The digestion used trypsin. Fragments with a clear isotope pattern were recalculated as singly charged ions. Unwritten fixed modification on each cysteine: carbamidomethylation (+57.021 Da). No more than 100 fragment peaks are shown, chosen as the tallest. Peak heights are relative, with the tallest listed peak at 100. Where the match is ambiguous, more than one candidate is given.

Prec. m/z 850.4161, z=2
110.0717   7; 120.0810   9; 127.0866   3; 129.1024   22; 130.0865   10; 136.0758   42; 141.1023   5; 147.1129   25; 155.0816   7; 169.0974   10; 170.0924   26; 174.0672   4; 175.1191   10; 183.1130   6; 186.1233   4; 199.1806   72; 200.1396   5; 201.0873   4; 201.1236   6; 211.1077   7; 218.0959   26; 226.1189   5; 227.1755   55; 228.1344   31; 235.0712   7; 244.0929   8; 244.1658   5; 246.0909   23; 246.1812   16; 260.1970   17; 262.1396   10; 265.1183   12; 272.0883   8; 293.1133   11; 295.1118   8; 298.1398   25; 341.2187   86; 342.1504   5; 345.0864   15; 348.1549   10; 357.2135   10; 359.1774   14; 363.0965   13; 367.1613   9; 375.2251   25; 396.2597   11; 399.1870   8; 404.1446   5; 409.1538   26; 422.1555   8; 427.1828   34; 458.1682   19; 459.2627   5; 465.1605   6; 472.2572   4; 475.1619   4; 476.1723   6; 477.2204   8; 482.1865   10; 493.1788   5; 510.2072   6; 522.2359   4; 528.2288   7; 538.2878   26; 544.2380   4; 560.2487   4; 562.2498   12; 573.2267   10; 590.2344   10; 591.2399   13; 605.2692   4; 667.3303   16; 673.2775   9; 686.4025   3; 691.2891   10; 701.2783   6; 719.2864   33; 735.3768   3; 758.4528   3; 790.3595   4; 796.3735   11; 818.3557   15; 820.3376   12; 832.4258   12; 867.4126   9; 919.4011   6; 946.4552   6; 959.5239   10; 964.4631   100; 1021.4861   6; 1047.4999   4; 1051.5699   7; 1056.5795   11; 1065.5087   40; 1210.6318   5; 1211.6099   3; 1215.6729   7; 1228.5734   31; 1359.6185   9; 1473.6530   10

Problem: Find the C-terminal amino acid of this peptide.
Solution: The residue is lysine (K).

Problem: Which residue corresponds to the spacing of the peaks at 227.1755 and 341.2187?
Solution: Here the gap is 114.0432, a match for asparagine (N) with its residue mass of 114.0429.

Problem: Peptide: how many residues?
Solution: 14 amino acid residues.

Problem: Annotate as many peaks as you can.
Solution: 147.1129 is y1, 246.1812 is y2, 375.2251 is y3, 538.2878 is y4, 667.3303 is y5, 796.3735 is y6, 867.4126 is y7, 964.4631 is y8, 1065.5087 is y9, 1228.5734 is y10, 1359.6185 is y11, 1473.6530 is y12, 227.1755 is b2, 341.2187 is b3, 472.2572 is b4, 129.1024 is y1-H2O, 130.0865 is y1-NH3, 357.2135 is y3-H2O, 946.4552 is y8-H2O, 1047.4999 is y9-H2O, 199.1806 is a2, 141.1023 is int(PA-CO), 169.0974 is int(PA), 200.1396 is int(LN-CO), 201.0873 is int(AE), 218.0959 is int(NM-CO), 228.1344 is int(LN), 246.0909 is int(NM), 265.1183 is int(YT), 293.1133 is int(EY), 295.1118 is int(MY), 298.1398 is int(PAE), 359.1774 is int(LNM), 399.1870 is int(TPAE), 404.1446 is int(EEY-H2O), 409.1538 is int(NMY), 422.1555 is int(EEY), 427.1828 is int(PAEE), 522.2359 is int(LNMY), 719.2864 is int(PAEEYE), 136.0758 is imm(Y)

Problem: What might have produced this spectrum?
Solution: ILNMYTPAEEYEVK
Posterior probability: 0.99